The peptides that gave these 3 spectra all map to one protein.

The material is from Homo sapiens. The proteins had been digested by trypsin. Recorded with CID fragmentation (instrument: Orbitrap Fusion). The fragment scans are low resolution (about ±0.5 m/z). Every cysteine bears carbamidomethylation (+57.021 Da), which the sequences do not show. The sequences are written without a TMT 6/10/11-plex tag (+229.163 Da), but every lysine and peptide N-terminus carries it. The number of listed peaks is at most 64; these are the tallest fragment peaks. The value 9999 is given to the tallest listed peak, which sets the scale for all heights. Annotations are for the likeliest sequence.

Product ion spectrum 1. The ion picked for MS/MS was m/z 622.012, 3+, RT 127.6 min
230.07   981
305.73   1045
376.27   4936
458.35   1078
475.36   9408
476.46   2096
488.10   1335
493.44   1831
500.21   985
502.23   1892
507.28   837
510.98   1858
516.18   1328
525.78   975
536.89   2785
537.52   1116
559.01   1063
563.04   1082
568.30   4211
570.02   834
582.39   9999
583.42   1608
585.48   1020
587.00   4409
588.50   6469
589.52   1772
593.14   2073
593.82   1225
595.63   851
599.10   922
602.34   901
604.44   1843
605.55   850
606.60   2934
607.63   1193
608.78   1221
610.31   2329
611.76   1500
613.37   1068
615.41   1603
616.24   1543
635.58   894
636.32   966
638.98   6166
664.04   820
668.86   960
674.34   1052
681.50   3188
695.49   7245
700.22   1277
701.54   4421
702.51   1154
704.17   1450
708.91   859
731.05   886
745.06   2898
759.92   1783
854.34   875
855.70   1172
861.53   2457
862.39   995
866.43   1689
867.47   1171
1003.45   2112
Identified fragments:
376.27	y(1) +K
475.36	y(2) +V
588.50	y(3) +I
701.54	y(4) +L
861.53	y(5) +C
704.17	y(9)²⁺
866.43	b(5)
1003.45	b(6) +H
582.39	b(7)²⁺ +C
638.98	b(8)²⁺ +L
695.49	b(9)²⁺ +I
745.06	b(10)²⁺ +V
458.35	b(2) or y(2)-NH3
476.46	y(2) 13C
589.52	y(3) 13C
702.51	y(4) 13C
862.39	y(5) 13C
867.47	b(5) 13C
Match: LDCFTHCLIVK
Chance of being right: 0.99
Competing matches: n/a

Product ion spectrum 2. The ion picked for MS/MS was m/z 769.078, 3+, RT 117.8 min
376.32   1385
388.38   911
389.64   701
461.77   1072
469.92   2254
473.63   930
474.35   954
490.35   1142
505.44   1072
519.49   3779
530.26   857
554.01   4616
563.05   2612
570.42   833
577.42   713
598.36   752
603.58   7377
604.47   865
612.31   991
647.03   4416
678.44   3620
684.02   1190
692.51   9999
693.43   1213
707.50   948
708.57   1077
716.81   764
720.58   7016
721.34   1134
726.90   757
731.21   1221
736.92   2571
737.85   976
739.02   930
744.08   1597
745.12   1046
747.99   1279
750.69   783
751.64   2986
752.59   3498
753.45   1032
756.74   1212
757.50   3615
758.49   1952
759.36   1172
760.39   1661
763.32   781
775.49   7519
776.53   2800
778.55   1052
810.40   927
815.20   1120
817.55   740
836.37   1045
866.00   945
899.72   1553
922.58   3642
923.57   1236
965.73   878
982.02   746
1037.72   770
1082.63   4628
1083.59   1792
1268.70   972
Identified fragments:
376.32	y(1) +K
490.35	y(2) +N
577.42	y(3) +S
678.44	y(4) +T
775.49	y(5) +P
388.38	y(5)²⁺
922.58	y(6) +F
461.77	y(6)²⁺
1082.63	y(7) +C
1268.70	y(9) +SV
570.42	b(3) +NIL
707.50	b(4) +H
778.55	b(5) +A
389.64	b(5)²⁺
469.92	b(6)²⁺ +C
1037.72	b(7) +V
519.49	b(7)²⁺
563.05	b(8)²⁺ +S
612.31	b(9)²⁺ +V
692.51	b(10)²⁺ +C
965.73	b(15)²⁺
554.01	b(8)-H2O²⁺
603.58	b(9)-H2O²⁺
899.72	b(14)-H2O²⁺
763.32	prec-H2O³⁺
776.53	y(5) 13C
923.57	y(6) 13C
1083.59	y(7) 13C
Match: NILHACVSVCFPTSNK
Chance of being right: 0.99
Competing matches: n/a

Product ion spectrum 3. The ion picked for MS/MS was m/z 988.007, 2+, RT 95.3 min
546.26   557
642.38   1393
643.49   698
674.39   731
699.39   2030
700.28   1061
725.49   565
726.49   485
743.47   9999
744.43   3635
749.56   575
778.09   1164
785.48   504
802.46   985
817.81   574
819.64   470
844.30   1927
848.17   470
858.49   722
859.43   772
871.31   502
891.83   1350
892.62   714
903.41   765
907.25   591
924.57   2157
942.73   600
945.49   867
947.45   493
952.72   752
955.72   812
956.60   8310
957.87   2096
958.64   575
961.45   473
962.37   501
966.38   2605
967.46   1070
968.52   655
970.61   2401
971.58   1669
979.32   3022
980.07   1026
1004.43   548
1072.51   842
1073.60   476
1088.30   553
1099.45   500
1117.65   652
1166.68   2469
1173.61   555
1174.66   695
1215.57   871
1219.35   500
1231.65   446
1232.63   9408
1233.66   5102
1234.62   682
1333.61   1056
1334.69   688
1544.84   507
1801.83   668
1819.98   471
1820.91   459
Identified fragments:
642.38	y(5)
743.47	y(6) +T
858.49	y(7) +D
971.58	y(8) +L
1072.51	y(9) +T
1173.61	y(10) +T
546.26	b(3) +AMN
674.39	b(4) +Q
802.46	b(5) +Q
903.41	b(6) +T
1004.43	b(7) +T
1117.65	b(8) +L
1232.63	b(9) +D
1333.61	b(10) +T
725.49	y(6)-H2O
785.48	b(5)-NH3
1215.57	b(9)-NH3
979.32	prec-H2O²⁺
643.49	y(5) 13C
744.43	y(6) 13C
1073.60	y(9) 13C
1233.66	b(9) 13C
1334.69	b(10) 13C
Match: AMNQQTTLDTPQLER
Chance of being right: 0.99
Competing matches: n/a

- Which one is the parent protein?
  E3 ubiquitin-protein ligase UBR5 (UBR5, O95071).